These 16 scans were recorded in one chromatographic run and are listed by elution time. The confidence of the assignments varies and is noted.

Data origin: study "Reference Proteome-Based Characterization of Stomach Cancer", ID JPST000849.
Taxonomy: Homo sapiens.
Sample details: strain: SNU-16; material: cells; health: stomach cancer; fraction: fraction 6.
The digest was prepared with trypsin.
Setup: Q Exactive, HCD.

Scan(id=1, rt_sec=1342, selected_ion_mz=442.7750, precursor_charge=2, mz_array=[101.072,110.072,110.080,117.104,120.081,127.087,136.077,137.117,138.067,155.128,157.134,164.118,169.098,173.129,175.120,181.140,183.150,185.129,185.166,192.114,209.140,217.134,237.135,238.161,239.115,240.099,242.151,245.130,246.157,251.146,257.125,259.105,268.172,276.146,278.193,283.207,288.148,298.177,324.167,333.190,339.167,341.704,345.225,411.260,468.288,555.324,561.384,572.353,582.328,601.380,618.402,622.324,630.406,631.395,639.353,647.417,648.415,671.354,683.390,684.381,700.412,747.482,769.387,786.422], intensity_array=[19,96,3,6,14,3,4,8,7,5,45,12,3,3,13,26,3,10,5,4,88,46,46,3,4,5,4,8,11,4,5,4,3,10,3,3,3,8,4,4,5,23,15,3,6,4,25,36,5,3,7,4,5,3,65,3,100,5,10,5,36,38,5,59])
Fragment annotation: 110.072: H immonium, 181.140: y1+, 209.140: a2+, 237.135: b2+, 238.161: y2+, 298.177: int(SPL), 324.167: b3+, 411.260: int(SPLI), 561.384: y5+, 630.406: y6-H2O+, 648.415: y6+, 747.482: y7+
Possible peptides:
#1 HVSPLIGR[+6.0201]: 99%
Modifications: a heavy SILAC label on R8
Formula: C33[13C]6H67N13O10
Neutral mass: 883.535 Da

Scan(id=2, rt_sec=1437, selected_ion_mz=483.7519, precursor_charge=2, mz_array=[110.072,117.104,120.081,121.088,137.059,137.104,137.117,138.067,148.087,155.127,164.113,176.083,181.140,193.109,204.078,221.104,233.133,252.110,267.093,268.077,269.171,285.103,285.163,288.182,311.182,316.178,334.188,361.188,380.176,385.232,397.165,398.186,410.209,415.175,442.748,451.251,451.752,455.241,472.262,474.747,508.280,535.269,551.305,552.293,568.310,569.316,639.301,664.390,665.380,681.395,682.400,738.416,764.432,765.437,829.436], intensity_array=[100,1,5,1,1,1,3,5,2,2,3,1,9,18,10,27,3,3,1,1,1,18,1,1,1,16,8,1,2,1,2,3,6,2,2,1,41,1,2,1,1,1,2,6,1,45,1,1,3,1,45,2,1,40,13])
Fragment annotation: 110.072: H immonium, 120.081: F immonium, 164.113: y1-NH3+, 181.140: y1+, 221.104: b2-CH4SO+, 267.093: b2-H2O+, 285.103: b2+, 285.163: y5++, 311.182: y2-NH3+, 334.188: b3-CH4SO+, 380.176: b3-H2O+, 385.232: y3+, 398.186: b3+, 451.752: prec-CH4SO++, 455.241: y4-NH3+, 472.262: y4+, 474.747: prec-H2O++, 551.305: y5-H2O+, 552.293: y5-NH3+, 569.316: y5+, 639.301: b6+, 664.390: y6-H2O+, 665.380: y6-NH3+, 682.400: y6+, 765.437: y7-CH4SO+, 829.436: y7+
Possible peptides:
#1 HM[+15.9949]LPSGFR[+6.0201]: 99%
Modifications: oxidation on M2 and a heavy SILAC label on R8
Formula: C36[13C]6H65N13O11S
Neutral mass: 965.489 Da

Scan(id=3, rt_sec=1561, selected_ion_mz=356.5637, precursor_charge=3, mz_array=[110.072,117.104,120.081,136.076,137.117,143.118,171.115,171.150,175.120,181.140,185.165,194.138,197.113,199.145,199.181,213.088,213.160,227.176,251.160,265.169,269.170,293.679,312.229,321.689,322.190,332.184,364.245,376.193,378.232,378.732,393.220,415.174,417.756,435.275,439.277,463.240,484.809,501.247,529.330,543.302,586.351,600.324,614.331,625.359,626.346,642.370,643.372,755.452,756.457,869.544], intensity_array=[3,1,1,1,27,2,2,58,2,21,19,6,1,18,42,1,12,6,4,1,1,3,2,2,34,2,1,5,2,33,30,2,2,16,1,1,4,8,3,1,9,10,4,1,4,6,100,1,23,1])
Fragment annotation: 171.150: a2+, 181.140: y1+, 199.145: b2+, 312.229: b3+, 378.732: y7++, 435.275: y8++, 484.809: y9++, 756.457: y7+, 869.544: y8+
Possible peptides:
#1 VVLASASPR[+6.0201]R[+6.0201]: 30%
Neutral mass: 1066.669 Da

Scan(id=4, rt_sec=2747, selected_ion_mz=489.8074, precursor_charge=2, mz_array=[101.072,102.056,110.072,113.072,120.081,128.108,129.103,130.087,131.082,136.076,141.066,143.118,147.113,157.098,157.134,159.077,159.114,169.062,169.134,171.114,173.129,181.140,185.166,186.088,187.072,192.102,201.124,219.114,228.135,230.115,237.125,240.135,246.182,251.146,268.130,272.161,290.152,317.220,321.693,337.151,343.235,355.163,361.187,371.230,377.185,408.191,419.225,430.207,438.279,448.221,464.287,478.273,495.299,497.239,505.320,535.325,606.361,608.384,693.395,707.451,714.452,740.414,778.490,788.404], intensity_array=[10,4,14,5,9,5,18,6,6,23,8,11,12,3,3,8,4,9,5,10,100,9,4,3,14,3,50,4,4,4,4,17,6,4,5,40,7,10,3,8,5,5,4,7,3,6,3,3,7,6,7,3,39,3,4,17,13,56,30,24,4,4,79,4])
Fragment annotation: 143.118: int(VA-CO), 171.114: int(VA), 173.129: a2+, 181.140: y1+, 201.124: b2+, 228.135: int(IGG), 251.146: y2-NH3+, 272.161: b3+, 343.235: a4+, 371.230: b4+, 438.279: y4+, 478.273: y5-NH3+, 495.299: y5+, 608.384: y6+, 707.451: y7+, 778.490: y8+
Possible peptides:
#1 TVAVIGGISR[+6.0201]: 99%
Modifications: a heavy SILAC label on R10
Formula: C36[13C]6H77N13O13
Neutral mass: 977.600 Da

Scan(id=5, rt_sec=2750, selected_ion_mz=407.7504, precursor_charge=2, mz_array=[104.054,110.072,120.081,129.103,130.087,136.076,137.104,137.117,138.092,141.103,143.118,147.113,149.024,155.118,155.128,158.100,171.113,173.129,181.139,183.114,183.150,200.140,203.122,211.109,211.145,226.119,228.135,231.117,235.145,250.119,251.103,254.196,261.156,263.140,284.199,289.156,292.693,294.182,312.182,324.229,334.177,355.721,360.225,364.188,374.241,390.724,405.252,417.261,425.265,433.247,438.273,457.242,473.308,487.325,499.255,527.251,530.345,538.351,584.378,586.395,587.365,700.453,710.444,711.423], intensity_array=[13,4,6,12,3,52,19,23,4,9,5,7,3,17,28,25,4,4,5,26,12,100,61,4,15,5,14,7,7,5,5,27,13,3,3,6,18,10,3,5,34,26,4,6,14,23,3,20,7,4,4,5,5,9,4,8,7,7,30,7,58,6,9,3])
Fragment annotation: 136.076: Y immonium, 137.117: y1-H2O+, 155.128: y1+, 200.140: a2+, 211.109: b2-NH3+, 228.135: b2+, 254.196: y2+, 284.199: int(LGL), 334.177: int(GLY), 417.261: y3+, 433.247: int(GLYV), 530.345: y4+, 587.365: y5+, 700.453: y6+
Possible peptides:
#1 NLGLYVK[+8.0142]: 99%
Modifications: a heavy SILAC label on K7
Formula: C32[13C]6H63N7[15N]2O10
Neutral mass: 813.486 Da

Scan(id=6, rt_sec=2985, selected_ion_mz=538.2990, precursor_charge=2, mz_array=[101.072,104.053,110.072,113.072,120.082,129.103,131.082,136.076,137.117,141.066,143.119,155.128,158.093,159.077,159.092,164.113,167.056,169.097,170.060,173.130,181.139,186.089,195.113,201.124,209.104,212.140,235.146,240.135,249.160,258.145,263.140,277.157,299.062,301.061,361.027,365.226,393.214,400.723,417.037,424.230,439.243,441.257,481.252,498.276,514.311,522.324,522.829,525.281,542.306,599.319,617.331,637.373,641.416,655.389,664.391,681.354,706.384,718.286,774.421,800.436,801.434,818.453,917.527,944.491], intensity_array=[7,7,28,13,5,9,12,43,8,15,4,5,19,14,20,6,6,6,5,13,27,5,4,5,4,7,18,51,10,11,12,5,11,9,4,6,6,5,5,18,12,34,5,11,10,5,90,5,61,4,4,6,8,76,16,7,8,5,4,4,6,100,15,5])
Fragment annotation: 131.082: a2+, 136.076: Y immonium, 141.066: b2-H2O+, 159.077: b2+, 164.113: y1-NH3+, 173.130: int(TV-CO), 181.139: y1+, 201.124: int(TV), 240.135: b3-H2O+, 249.160: int(YL-CO), 258.145: b3+, 263.140: y4-NH3++, 277.157: int(YL), 400.723: y6-H2O++, 424.230: y3-NH3+, 441.257: y3+, 525.281: y4-NH3+, 542.306: y4+, 617.331: b6-H2O+, 637.373: y5-H2O+, 655.389: y5+, 800.436: y6-H2O+, 818.453: y6+, 917.527: y7+
Possible peptides:
#1 GTVYLTPYR[+6.0201]: 99%
Modifications: a heavy SILAC label on R9
Formula: C44[13C]6H76N12O14
Neutral mass: 1074.583 Da

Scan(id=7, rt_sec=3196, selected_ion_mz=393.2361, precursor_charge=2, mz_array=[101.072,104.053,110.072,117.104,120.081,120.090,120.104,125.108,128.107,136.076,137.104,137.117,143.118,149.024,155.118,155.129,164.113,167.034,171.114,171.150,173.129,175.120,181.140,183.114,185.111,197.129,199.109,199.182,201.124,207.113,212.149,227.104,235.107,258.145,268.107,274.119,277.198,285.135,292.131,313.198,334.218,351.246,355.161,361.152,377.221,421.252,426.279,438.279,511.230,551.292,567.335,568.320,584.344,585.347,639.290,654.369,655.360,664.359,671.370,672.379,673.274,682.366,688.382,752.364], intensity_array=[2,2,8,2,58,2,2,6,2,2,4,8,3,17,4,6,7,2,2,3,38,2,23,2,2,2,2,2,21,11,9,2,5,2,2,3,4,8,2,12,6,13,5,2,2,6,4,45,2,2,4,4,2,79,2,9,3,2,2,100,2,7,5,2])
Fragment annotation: 120.081: F immonium, 143.118: int(GL-CO), 164.113: y1-NH3+, 171.114: int(GL), 173.129: a2+, 181.140: y1+, 183.114: b2-H2O+, 201.124: b2+, 207.113: int(SF-CO), 235.107: int(SF), 258.145: int(SGL), 274.119: int(FSG-H2O), 277.198: y2-NH3+, 292.131: int(FSG), 334.218: y3-NH3+, 351.246: y3+, 421.252: y4-NH3+, 438.279: y4+, 567.335: y5-H2O+, 568.320: y5-NH3+, 585.347: y5+, 654.369: y6-H2O+, 672.379: y6+
Possible peptides:
#1 LSFSGLR[+6.0201]: 99%
Modifications: a heavy SILAC label on R7
Formula: C29[13C]6H58N10O10
Neutral mass: 784.458 Da

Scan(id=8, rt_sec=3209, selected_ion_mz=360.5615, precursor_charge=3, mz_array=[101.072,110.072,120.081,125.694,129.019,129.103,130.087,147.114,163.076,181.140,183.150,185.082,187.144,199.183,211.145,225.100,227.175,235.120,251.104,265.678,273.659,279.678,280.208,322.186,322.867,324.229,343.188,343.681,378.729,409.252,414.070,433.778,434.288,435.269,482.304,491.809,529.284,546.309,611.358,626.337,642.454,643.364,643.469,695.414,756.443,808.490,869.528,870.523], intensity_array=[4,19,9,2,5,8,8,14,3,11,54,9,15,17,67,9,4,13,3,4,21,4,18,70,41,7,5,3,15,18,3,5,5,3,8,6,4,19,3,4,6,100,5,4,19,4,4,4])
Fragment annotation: 110.072: H immonium, 181.140: y1+, 183.150: a2+, 199.183: int(LL-CO), 211.145: b2+, 227.175: int(LL), 235.120: int(PH), 273.659: y4++, 280.208: y2+, 322.186: y5++, 322.867: y8+++, 324.229: b3+, 378.729: y6++, 409.252: y3+, 435.269: y7++, 529.284: y4-NH3+, 546.309: y4+, 626.337: y5-NH3+, 643.364: y5+, 756.443: y6+, 869.528: y7+, 870.523: y7+ M+1
Possible peptides:
#1 LPLLPHEVR[+6.0201]: 99%
Modifications: a heavy SILAC label on R9
Formula: C44[13C]6H84N14O12
Neutral mass: 1078.663 Da

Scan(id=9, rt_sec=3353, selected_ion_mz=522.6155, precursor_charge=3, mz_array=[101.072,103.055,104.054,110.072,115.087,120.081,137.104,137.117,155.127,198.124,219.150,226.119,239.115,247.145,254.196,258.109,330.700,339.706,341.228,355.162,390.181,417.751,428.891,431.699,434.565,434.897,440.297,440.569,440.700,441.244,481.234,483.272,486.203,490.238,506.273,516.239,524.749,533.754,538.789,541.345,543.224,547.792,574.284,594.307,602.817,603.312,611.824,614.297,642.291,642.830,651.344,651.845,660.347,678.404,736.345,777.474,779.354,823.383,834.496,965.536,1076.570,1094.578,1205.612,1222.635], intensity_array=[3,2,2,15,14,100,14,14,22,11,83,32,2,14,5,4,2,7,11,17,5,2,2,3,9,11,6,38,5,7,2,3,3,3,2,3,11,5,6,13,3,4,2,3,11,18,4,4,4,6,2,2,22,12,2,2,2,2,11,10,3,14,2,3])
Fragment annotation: 101.072: Q immonium, 104.054: M immonium, 110.072: H immonium, 120.081: F immonium, 137.117: y1-H2O+, 155.127: y1+, 198.124: int(PQ-CO), 219.150: a2+, 226.119: int(PQ), 239.115: int(HT), 247.145: b2+, 254.196: y2+, 258.109: int(QE), 330.700: y6-H2O++, 339.706: y6++, 341.228: y3+, 355.162: int(PQE), 417.751: y8++, 440.297: y4+, 440.569: y12+++, 483.272: y9++, 486.203: int(PQEM), 538.789: y10-H2O++, 541.345: y5+, 543.224: int(PQEMG), 547.792: y10++, 602.817: y11-H2O++, 603.312: y11-NH3++, 611.824: y11++, 642.291: int(PQEMGV), 651.344: y12-H2O++, 651.845: y12-H2O++ M+1, 660.347: y12++, 678.404: y6+, 777.474: y7+, 834.496: y8+, 965.536: y9+, 1076.570: y10-H2O+, 1094.578: y10+, 1205.612: y11-NH3+, 1222.635: y11+
Possible peptides:
#1 FVPQEMGVHTVSVK[+8.0142]: 99%
Modifications: a heavy SILAC label on K14
Formula: C64[13C]6H112N16[15N]2O20S
Neutral mass: 1564.825 Da

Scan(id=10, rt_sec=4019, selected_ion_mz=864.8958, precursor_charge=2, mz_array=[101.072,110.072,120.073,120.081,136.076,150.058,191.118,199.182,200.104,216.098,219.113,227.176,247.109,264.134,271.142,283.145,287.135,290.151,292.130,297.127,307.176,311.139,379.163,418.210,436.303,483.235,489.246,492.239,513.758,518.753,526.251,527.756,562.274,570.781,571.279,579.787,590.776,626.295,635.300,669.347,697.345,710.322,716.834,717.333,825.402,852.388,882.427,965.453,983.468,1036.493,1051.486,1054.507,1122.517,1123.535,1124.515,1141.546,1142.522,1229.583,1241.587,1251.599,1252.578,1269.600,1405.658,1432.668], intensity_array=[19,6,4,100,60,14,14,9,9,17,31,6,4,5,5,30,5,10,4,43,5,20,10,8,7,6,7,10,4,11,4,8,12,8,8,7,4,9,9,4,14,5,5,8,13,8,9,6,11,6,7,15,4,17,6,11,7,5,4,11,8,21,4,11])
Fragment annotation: 101.072: Q immonium, 110.072: H immonium, 120.081: F immonium, 136.076: Y immonium, 150.058: y1+, 191.118: a2+, 200.104: int(AQ), 216.098: int(SQ), 219.113: b2+, 264.134: int(QY-CO), 271.142: int(AAQ), 283.145: int(YF-CO), 287.135: int(QGT), 290.151: b3+, 292.130: int(QY), 297.127: y2+, 311.139: int(YF), 379.163: int(SQY), 418.210: b4+, 483.235: b10-H2O++, 489.246: b5+, 492.239: b10++, 518.753: b11-H2O++, 527.756: b11++, 562.274: b12-H2O++, 571.279: b12++, 626.295: b13-H2O++, 635.300: b13++, 669.347: a7+, 697.345: b7+, 716.834: b14++, 717.333: b14++ M+1, 825.402: b8+, 882.427: b9+, 965.453: b10-H2O+, 983.468: b10+, 1036.493: b11-H2O+, 1054.507: b11+, 1123.535: b12-H2O+, 1124.515: b12-NH3+, 1141.546: b12+, 1251.599: b13-H2O+, 1252.578: b13-NH3+, 1269.600: b13+, 1432.668: b14+
Possible peptides:
#1 FAAQAAHQGTASQYFM: 98%
Modifications: none
Formula: C77H109N21O23S
Neutral mass: 1727.777 Da

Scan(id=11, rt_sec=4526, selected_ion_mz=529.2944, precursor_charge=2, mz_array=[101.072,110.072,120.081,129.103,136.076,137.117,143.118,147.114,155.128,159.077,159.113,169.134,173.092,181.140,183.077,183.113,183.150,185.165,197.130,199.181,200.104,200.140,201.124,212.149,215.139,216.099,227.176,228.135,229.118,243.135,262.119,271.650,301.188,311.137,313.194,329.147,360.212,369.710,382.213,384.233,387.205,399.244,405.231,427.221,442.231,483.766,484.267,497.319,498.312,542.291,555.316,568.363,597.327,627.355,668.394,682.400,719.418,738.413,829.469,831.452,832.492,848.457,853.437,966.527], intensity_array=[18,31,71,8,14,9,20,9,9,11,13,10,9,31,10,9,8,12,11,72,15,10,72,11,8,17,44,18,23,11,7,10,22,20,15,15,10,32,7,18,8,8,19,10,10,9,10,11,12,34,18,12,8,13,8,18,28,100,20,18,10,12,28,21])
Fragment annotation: 120.081: F immonium, 137.117: y1-H2O+, 155.128: y1+, 201.124: a2+, 212.149: y2+, 229.118: b2+, 313.194: y3+, 384.233: y4+, 497.319: y5+, 568.363: y6+, 682.400: y7+, 829.469: y8+
Possible peptides:
#1 DLFNAIATGK[+8.0142]: 99%
Modifications: a heavy SILAC label on K10
Formula: C41[13C]6H76N10[15N]2O15
Neutral mass: 1056.574 Da

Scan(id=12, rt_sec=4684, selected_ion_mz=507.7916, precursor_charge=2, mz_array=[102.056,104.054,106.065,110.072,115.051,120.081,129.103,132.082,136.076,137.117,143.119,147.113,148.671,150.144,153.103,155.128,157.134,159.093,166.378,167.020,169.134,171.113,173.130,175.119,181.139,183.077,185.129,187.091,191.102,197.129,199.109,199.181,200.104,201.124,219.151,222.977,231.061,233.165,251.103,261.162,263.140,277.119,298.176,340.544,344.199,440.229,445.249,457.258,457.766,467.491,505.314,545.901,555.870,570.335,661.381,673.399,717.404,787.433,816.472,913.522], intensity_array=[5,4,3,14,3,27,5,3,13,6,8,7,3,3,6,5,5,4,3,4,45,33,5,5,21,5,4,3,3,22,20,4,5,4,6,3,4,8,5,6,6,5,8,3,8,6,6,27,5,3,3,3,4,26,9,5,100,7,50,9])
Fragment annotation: 102.056: E immonium, 120.081: F immonium, 169.134: int(PV-CO), 171.113: a2+, 181.139: y1+, 197.129: int(PV), 199.109: b2+, 233.165: int(FI-CO), 261.162: int(FI), 277.119: int(FE), 298.176: b3+, 344.199: int(PVF), 445.249: b4+, 570.335: y4+, 717.404: y5+, 816.472: y6+, 913.522: y7+
Possible peptides:
#1 TPVFIFER[+6.0201]: 99%
Modifications: a heavy SILAC label on R8
Formula: C43[13C]6H73N11O12
Neutral mass: 1013.569 Da

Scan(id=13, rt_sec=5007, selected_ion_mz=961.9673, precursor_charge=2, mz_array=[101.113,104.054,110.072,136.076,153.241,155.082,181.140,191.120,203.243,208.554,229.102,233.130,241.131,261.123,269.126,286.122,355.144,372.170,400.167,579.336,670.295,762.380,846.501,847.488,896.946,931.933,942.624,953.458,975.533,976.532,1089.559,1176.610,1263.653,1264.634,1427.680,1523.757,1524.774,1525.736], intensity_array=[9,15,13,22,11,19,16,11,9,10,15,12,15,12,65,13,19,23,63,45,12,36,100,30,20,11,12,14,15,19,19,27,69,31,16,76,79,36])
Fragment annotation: 104.054: M immonium, 136.076: Y immonium, 155.082: int(PG), 181.140: y1+, 229.102: b2+, 233.130: int(PY-CO), 261.123: int(PY), 269.126: int(PGN), 286.122: b3+, 372.170: a4+, 400.167: b4+, 579.336: y5+, 762.380: y14++, 846.501: y8+, 953.458: prec-NH3++, 975.533: y9+, 976.532: y9+ M+1, 1176.610: y11+, 1263.653: y12+, 1523.757: y14+
Possible peptides:
#1 MPGNPYSSNEPGIGPLMR[+6.0201]: 99%
Modifications: a heavy SILAC label on R18
Formula: C76[13C]6H129N23O26S2
Neutral mass: 1921.920 Da

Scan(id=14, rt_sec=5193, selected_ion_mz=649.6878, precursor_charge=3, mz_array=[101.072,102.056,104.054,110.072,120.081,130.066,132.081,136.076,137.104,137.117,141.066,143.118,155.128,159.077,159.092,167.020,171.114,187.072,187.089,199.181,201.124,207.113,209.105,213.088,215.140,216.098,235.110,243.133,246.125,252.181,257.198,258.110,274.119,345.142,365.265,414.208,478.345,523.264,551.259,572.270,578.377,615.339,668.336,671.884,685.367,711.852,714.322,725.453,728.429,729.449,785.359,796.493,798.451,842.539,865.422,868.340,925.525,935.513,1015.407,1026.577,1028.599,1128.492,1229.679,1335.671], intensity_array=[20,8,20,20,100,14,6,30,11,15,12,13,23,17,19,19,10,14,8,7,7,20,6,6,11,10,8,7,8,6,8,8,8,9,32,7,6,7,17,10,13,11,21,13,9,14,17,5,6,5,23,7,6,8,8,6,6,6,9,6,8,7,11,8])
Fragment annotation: 101.072: Q immonium, 102.056: E immonium, 110.072: H immonium, 120.081: F immonium, 137.117: y1-H2O+, 155.128: y1+, 207.113: a2+, 235.110: b2+, 345.142: int(SQE), 365.265: y3+, 478.345: y4+, 615.339: y11++, 671.884: y12++, 728.429: y13++, 729.449: y6+, 842.539: y7+, 1028.599: y9+, 1229.679: y11+
Possible peptides:
#1 FSQELLSNGELNHLPLK[+8.0142]: 99%
Modifications: a heavy SILAC label on K17
Formula: C81[13C]6H139N21[15N]2O27
Neutral mass: 1946.042 Da

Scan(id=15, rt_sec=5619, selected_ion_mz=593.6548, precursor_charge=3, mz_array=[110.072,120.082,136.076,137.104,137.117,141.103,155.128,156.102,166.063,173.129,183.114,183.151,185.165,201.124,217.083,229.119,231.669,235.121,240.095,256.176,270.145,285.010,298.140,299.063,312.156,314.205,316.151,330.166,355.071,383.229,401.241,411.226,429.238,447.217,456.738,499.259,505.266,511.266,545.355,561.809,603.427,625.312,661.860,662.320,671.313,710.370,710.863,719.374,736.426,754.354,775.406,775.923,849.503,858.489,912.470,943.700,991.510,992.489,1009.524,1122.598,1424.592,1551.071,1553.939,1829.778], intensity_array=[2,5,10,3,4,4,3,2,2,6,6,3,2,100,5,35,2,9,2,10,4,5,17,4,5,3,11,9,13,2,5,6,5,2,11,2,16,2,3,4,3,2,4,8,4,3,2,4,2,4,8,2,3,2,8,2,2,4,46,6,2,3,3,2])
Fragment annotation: 110.072: H immonium, 136.076: Y immonium, 137.117: y1-H2O+, 155.128: y1+, 201.124: a2+, 217.083: int(DT), 229.119: b2+, 235.121: int(PH), 256.176: y2+, 298.140: int(DTV-H2O), 312.156: int(LDT-H2O), 314.205: a3+, 316.151: int(DTV), 330.166: int(LDT), 429.238: int(LDTV), 456.738: y7++, 499.259: y4+, 505.266: y8++, 511.266: int(PHLY), 561.809: y9++, 625.312: int(PHLYN), 661.860: y11++, 662.320: y5+, 710.370: y12-H2O++, 710.863: y12-NH3++, 719.374: y12++, 754.354: int(PHLYNE), 775.406: y6+, 775.923: y13++, 912.470: y7+, 991.510: y8-H2O+, 992.489: y8-NH3+, 1009.524: y8+, 1122.598: y9+
Possible peptides:
#1 DLLDTVLPHLYNETK[+8.0142]: 99%
Modifications: a heavy SILAC label on K15
Formula: C74[13C]6H127N17[15N]2O26
Neutral mass: 1777.943 Da

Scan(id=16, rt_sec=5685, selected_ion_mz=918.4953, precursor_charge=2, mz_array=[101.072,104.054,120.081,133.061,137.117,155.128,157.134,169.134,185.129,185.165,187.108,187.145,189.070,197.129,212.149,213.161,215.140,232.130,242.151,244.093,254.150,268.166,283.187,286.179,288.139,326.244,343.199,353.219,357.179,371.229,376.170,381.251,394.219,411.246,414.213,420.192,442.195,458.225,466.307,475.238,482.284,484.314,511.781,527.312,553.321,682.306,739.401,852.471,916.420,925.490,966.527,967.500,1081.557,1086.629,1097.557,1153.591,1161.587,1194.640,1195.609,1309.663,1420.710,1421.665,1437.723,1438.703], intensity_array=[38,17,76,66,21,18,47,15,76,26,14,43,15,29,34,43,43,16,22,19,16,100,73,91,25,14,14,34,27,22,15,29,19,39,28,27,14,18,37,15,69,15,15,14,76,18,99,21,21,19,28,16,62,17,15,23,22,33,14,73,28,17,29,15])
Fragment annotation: 101.072: Q immonium, 137.117: y1-H2O+, 155.128: y1+, 157.134: a2+, 185.129: b2+, 187.145: int(LT-CO), 197.129: int(LT-H2O), 212.149: y2+, 215.140: int(LT), 242.151: int(LQ), 244.093: int(QD), 268.166: b3-H2O+, 283.187: y3+, 286.179: b3+, 343.199: int(TLQ), 357.179: int(LQD), 381.251: b4-H2O+, 394.219: y4-NH3+, 411.246: y4+, 414.213: int(NIW), 458.225: int(TLQD), 482.284: y5+, 553.321: y6+, 739.401: y7+, 966.527: y9+, 1081.557: y10+, 1194.640: y11+, 1309.663: y12+, 1420.710: y13-NH3+, 1437.723: y13+
Possible peptides:
#1 ALTLQDLDNIWAAQAGK[+8.0142]: 99%
Modifications: a heavy SILAC label on K17
Formula: C75[13C]6H130N20[15N]2O26
Neutral mass: 1834.976 Da